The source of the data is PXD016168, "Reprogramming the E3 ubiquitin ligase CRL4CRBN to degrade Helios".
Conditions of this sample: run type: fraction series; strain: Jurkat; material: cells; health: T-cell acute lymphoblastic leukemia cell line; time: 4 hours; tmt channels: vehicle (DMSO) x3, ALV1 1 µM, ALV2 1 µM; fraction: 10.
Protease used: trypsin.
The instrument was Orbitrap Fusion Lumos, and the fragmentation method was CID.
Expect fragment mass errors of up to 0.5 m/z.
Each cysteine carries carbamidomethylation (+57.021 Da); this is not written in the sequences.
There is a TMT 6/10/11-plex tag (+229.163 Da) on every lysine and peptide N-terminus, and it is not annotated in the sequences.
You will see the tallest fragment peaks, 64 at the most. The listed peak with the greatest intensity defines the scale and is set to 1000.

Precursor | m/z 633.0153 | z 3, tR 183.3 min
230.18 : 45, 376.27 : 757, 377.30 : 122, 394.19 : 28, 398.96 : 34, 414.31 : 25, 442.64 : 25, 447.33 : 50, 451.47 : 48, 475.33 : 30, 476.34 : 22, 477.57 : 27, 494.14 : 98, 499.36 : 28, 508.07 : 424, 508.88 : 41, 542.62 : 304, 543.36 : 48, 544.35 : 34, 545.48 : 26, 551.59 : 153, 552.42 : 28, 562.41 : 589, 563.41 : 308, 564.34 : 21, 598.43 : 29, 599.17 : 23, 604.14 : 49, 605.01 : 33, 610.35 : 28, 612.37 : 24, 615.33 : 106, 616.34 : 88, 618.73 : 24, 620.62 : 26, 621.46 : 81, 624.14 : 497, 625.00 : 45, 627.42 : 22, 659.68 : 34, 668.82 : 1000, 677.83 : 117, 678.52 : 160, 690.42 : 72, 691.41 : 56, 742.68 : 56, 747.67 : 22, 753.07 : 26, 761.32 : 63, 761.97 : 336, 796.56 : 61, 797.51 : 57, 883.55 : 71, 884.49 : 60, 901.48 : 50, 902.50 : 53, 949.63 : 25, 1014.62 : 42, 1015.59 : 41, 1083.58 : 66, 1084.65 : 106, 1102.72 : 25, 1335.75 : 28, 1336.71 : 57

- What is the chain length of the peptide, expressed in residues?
  12 residues in total.

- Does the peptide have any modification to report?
  No modification to report.

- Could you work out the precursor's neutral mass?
  1896.024 Da; that is (m/z − 1.00728) times 3.

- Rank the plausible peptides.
  SIEMPNISYAWK
How sure: confident, 99%

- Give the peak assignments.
  376.27 → y1
377.30 → y1 13C
451.47 → b6^2
508.07 → b7^2
542.62 → b8-H2O^2
551.59 → b8^2
562.41 → y2
615.33 → y3-H2O
624.14 → b9-H2O^2
668.82 → b10^2
690.42 → b4
796.56 → y4
883.55 → y5
901.48 → b6
1014.62 → b7
1083.58 → b8-H2O
1084.65 → b8-NH3
1335.75 → b10